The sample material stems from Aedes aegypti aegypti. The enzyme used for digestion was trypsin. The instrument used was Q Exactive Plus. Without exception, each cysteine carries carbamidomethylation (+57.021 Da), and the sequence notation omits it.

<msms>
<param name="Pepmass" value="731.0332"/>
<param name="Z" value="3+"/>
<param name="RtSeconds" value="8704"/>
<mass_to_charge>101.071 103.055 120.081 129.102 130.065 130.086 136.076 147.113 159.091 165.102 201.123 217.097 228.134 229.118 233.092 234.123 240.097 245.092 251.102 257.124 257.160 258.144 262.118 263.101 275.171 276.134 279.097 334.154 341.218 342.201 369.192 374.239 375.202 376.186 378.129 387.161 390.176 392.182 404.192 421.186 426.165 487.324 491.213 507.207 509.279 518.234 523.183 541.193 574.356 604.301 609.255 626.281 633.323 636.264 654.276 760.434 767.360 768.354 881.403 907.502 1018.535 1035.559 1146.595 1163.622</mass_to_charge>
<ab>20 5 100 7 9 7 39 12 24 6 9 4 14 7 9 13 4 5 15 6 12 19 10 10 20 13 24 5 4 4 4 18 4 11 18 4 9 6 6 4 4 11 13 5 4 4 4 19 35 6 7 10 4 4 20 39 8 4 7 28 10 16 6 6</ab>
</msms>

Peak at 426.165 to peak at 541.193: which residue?
Subtraction gives 115.028, which matches the residue mass of aspartate (D) (115.027).

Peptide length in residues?
A total of 17 residues.

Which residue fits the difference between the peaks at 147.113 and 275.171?
Gap 128.058: glutamine (Q), residue mass 128.059.

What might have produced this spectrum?
YDFDLINFQQFWSLVQK, 0.99

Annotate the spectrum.
Q immonium (101.071), F immonium (120.081), y1-H2O (129.102), y1-NH3 (130.086), Y immonium (136.076), y1 (147.113), W immonium (159.091), int SL (201.123), int IN (228.134), int DL (229.118), int NF-CO (234.123), a2 (251.102), int QQ (257.124), y2-H2O (257.160), y2-NH3 (258.144), int NF (262.118), int DF (263.101), y2 (275.171), int FQ (276.134), b2 (279.097), int FW (334.154), int LIN (341.218), int DLI (342.201), y3 (374.239), int INF (375.202), int FDL (376.186), int DFD (378.129), int NFQ (390.176), int FQQ (404.192), int FWS (421.186), b3 (426.165), y4 (487.324), int DFDL (491.213), y8-H2O(2+) (509.279), int NFQQ (518.234), b4-H2O (523.183), b4 (541.193), y5 (574.356), a5 (626.281), b5-H2O (636.264), b5 (654.276), y6 (760.434), b6 (767.360), b7 (881.403), y7 (907.502), y8-NH3 (1018.535), y8 (1035.559), y9-NH3 (1146.595), y9 (1163.622)

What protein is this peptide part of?
Vitellogenin-A1 (VGA1, Q16927), residues 1361 to 1377; it is shared, with other genes numbering 1.

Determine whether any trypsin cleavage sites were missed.
Count: 0.